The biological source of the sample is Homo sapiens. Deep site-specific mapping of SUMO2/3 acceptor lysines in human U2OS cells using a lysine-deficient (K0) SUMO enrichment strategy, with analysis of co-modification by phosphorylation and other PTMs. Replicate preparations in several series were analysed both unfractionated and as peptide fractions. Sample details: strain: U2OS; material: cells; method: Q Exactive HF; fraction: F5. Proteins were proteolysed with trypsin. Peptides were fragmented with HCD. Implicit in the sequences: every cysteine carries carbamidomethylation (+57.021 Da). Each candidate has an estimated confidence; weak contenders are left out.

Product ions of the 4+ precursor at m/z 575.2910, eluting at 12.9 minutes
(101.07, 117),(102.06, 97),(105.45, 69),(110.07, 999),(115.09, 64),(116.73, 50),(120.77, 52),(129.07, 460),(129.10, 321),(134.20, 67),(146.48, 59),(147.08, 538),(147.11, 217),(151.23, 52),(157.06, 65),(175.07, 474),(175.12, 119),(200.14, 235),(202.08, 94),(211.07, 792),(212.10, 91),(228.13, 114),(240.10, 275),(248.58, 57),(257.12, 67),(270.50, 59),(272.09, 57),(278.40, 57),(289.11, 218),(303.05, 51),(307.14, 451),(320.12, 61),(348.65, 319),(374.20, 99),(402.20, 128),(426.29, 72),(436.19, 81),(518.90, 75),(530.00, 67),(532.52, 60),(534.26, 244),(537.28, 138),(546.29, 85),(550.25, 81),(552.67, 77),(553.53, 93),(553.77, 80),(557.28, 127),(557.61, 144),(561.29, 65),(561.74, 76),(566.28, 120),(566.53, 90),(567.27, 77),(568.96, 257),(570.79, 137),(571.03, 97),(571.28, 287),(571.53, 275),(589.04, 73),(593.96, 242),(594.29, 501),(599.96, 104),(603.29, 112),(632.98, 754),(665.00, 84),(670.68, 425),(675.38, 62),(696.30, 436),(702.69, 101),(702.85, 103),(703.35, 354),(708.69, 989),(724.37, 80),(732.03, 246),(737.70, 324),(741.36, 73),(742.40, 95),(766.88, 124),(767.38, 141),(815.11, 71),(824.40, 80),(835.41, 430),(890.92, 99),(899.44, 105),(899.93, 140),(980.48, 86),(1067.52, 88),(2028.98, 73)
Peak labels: 147.11 -> y1 +K, 307.14 -> y2 +C, 436.19 -> y3 +E, 696.30 -> y5 +PY, 348.65 -> y5++, 824.40 -> y6 +K, 980.48 -> y8 +GV, 1067.52 -> y9 +S, 534.26 -> y9++, 702.85 -> y12++ +SIH, 766.88 -> y13++ +Q, 835.41 -> y14++ +H, 557.28 -> y14+++, 899.44 -> y15++ +Q, 599.96 -> y15+++, 632.98 -> y16+++ +V, 670.68 -> y17+++ +L, 708.69 -> y18+++ +N, 737.70 -> y19+++ +S, 553.53 -> y19++++, 175.07 -> b2 +SS, 289.11 -> b3 +N, 402.20 -> b4 +L, 129.10 -> y1-H2O, 890.92 -> y15-NH3++, 157.06 -> b2-H2O, 272.09 -> b3-NH3, 147.08 -> a2, 374.20 -> a4, 570.79 -> precursor-H2O++++, 571.03 -> precursor-NH3++++, 200.14 -> internal NL-CO, 202.08 -> internal SN, 228.13 -> internal NL, 101.07 -> imm Q, 102.06 -> imm E, 110.07 -> imm H, 553.77 -> y19++++ iso1, 557.61 -> y14+++ iso1, 767.38 -> y13++ iso1, 899.93 -> y15++ iso1
Suggested sequence: SSNLVQHQSIHSGVKPYECK
ID confidence: 0.99
Modifications: only the fixed ones | Calculated monoisotopic mass: 2297.1223 Da | Mass error: +5.5 ppm | Backbone bonds with an ion: 15 of 19 | Protein match: Zinc finger protein 780A (ZNF780A, O75290) | Observed mass: 2297.135 Da